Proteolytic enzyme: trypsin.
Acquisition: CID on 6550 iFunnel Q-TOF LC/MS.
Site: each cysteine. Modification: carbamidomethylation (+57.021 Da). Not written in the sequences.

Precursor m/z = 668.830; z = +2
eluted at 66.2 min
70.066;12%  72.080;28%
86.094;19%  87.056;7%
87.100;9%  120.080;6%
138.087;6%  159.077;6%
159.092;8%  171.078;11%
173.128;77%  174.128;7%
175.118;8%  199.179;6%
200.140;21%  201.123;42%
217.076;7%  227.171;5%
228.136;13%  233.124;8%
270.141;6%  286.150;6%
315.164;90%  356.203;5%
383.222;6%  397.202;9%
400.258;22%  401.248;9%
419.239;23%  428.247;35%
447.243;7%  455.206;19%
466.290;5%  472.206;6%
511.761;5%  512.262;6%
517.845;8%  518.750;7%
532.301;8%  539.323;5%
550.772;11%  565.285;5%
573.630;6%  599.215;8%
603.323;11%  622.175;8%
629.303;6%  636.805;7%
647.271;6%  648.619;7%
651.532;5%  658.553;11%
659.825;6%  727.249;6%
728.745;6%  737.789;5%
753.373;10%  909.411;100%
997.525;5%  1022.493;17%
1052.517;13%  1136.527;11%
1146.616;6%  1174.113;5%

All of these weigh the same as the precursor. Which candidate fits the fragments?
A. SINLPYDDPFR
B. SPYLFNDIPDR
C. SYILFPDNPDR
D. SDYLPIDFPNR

Answer: A

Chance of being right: 98%
Assignments:
70.066: imm P
86.094: imm L/I
87.056: imm N
120.080: imm F
173.128: a2
175.118: y1
201.123: b2
315.164: b3
419.239: y3
428.247: b4
455.206: y7++
659.825: prec-H2O++
909.411: y7
1022.493: y8
1136.527: y9